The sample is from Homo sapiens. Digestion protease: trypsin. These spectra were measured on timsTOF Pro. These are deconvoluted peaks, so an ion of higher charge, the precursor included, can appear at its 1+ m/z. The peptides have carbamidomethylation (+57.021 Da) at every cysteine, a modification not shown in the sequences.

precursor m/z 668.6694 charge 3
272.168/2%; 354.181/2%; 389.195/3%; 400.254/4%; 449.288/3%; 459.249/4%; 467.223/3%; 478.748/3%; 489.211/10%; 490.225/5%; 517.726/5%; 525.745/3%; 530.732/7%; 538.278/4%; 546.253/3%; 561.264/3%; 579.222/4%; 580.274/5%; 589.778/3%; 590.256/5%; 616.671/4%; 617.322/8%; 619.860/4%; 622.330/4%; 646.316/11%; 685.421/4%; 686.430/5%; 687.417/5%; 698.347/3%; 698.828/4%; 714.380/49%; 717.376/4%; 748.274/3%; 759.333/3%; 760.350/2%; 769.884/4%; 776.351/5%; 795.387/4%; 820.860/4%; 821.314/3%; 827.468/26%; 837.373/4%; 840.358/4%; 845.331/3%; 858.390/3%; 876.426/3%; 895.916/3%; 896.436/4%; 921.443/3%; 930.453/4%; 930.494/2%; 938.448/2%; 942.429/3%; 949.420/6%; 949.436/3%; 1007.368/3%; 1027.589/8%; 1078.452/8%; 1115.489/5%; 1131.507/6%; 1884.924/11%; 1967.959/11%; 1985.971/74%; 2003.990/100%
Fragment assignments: y5 (617.32), y6 (714.38), y7 (827.47), y9 (1027.59), y16^2+ (938.45), b7 (840.36), b8^2+ (489.21), b9 (1078.45), b9-18^2+ (530.73), b10-18^2+ (580.27), parent (2003.99)
Peptide call: KTCAYTN[Deamidated]HTVLPEALER
Confidence: 0.70
Could also be: nothing close
Measured neutral mass: 2002.986 Da